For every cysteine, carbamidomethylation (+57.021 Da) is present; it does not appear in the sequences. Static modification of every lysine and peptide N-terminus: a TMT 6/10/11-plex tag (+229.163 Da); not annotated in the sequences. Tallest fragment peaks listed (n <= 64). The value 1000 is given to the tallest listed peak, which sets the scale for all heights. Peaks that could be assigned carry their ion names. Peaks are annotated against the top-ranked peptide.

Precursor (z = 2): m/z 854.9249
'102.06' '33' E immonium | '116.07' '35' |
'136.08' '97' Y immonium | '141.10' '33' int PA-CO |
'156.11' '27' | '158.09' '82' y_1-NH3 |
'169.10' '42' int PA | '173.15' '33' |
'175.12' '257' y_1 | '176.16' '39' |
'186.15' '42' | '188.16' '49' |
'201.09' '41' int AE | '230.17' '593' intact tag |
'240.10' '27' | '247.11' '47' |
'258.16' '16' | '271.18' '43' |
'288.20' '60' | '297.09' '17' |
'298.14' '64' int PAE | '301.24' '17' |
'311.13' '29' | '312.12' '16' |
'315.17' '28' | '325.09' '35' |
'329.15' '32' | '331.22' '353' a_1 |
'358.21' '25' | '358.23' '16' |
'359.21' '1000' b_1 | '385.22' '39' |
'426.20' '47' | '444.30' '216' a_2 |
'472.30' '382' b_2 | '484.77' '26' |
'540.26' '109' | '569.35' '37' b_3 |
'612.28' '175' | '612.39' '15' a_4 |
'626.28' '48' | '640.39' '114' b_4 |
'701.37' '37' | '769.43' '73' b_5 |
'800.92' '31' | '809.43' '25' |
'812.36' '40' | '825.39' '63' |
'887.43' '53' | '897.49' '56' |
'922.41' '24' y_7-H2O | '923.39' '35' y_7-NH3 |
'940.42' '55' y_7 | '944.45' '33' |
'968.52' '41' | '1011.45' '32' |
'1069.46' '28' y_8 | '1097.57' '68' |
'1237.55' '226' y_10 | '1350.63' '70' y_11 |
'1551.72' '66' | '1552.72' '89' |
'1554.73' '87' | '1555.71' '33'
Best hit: EIPAEVYEDMQR
How sure: 0.99
Runners-up: none found
Mods: only the fixed ones; Monoisotopic mass: 1707.8341 Da; Precursor mass error: +0.7 ppm; From protein: Coiled-coil domain containing 83 (Ccdc83, D3YUZ0); Stretches of unproven order: V6-Q11

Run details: The sample analysed here came from Mus musculus. Sample conditions: strain: C57BL/6 background; material: tibialis anterior muscle; health: mixed: healthy and Duchenne muscular dystrophy models; multiplexed genotypes: wild type, mdx, mdx52 (3 mice each); fraction: IEF fraction 07. The protease used was trypsin. MS instrument: Q Exactive | fragmentation: HCD.